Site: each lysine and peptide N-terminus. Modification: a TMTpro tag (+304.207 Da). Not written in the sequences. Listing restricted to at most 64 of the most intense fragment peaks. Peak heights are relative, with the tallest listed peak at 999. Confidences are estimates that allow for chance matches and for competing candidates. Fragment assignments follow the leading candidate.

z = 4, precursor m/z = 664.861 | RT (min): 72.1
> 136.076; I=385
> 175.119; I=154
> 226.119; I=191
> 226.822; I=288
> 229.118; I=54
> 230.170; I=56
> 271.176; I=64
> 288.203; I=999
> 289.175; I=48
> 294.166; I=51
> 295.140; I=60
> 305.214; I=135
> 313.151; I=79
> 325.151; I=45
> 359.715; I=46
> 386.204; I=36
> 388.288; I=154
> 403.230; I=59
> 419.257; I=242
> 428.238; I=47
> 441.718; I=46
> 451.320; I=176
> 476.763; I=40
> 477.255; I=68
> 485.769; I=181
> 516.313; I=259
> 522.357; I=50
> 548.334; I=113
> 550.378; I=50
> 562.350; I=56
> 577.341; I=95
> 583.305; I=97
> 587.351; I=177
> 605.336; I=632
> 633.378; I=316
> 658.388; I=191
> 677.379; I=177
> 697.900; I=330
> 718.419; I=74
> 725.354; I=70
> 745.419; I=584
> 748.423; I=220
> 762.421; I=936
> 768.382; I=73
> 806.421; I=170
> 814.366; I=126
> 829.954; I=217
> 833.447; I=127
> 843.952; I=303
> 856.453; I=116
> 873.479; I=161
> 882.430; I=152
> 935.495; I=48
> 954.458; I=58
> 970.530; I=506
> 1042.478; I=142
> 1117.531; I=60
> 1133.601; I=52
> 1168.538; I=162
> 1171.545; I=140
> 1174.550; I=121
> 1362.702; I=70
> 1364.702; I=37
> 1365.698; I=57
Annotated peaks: 136.076 -> immonium Y, 175.119 -> y1, 226.119 -> internal PQ, 229.118 -> internal ID, 271.176 -> y2-NH3, 288.203 -> y2, 295.140 -> internal PQS-H2O, 305.214 -> intact tag, 313.151 -> internal PQS, 386.204 -> y3-NH3, 403.230 -> y3, 419.257 -> b1, 428.238 -> y8-H2O 2+, 476.763 -> y9-H2O 2+, 477.255 -> y9-NH3 2+, 485.769 -> y9 2+, 516.313 -> y4, 548.334 -> internal DK, 562.350 -> internal KE, 577.341 -> a2, 587.351 -> y5, 605.336 -> b2, 633.378 -> b5 2+, 658.388 -> y6, 677.379 -> internal DKE, 697.900 -> b6 2+, 718.419 -> b3, 745.419 -> y7, 762.421 -> b7 2+, 806.421 -> internal DKEE, 833.447 -> b4, 843.952 -> b8 2+, 856.453 -> y8-NH3, 873.479 -> y8, 970.530 -> y9, 1133.601 -> y10
Putative IDs: {"NWIDKEEYPQSAAIDLR": "near certain, 99%"}
Elemental formula: C107[13C]14H188N26[15N]4O36; Explained intensity: 74%
Another precursor seems to contribute: YDANNIYLAAQYTQTYNATR, 4+, precursor 665.33. Ions: 583.305 -> b2, 725.354 -> y6, 768.382 -> b4, 882.430 -> b5, 954.458 -> y8, 1117.531 -> y9

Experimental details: Protein digestion was performed with trypsin. The experiment used Orbitrap Fusion Lumos as its mass spectrometer.